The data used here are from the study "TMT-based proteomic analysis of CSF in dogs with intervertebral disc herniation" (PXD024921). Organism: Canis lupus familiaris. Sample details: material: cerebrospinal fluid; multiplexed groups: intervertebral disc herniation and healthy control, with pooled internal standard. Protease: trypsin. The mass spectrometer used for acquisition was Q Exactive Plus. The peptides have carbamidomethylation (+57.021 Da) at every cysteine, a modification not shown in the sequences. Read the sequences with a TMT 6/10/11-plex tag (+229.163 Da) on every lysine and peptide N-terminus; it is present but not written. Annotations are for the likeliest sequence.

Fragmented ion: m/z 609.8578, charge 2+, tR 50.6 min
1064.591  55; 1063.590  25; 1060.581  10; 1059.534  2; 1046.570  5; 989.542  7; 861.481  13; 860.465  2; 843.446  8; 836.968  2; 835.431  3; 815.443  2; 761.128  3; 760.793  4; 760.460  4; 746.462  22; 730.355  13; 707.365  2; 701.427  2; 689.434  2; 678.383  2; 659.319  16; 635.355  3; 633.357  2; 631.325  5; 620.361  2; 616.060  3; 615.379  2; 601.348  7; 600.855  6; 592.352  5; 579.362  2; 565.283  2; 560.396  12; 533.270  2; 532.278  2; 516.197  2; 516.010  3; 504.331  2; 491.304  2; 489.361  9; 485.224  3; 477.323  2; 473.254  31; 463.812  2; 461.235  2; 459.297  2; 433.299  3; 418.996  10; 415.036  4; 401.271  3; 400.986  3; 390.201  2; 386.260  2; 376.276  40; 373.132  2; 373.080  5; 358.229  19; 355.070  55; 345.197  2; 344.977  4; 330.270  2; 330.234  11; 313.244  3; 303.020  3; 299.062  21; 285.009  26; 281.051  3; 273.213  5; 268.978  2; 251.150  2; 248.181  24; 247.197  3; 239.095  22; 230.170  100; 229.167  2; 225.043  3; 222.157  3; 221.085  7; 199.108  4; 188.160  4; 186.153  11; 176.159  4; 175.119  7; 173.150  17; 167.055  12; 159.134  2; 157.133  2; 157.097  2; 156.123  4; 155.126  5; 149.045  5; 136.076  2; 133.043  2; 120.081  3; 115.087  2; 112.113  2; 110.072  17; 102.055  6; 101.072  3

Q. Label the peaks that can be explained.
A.
- Imm-Q, 101.07
- Imm-E, 102.06
- whole tag, 230.17
- a1+, 330.23
- b1+, 358.23
- int(N(deam)GEA), 373.13
- y1+, 376.28
- b2+, 473.25
- y2+, 489.36
- y3+, 560.40
- parent-H2O++, 600.86
- parent-NH3++, 601.35
- a4+, 631.33
- b4+, 659.32
- y4+, 689.43
- b5+, 730.36
- y5+, 746.46
- a6+, 815.44
- b6+, 843.45
- y6+, 861.48

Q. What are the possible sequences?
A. QN(deam)GEALK
Confidence: 99%

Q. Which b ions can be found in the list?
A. b1, b2, b4, b5 and b6.

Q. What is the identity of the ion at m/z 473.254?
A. m/z 473.254: b2+, the first 2 residues (QN), charge 1+.

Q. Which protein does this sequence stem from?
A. Ig-like domain-containing protein (A0A8C0Q5S7), residues 240 to 246 (shared; other genes: 3).

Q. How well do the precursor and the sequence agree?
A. The computed m/z is 609.8584; the error is therefore -0.9 ppm.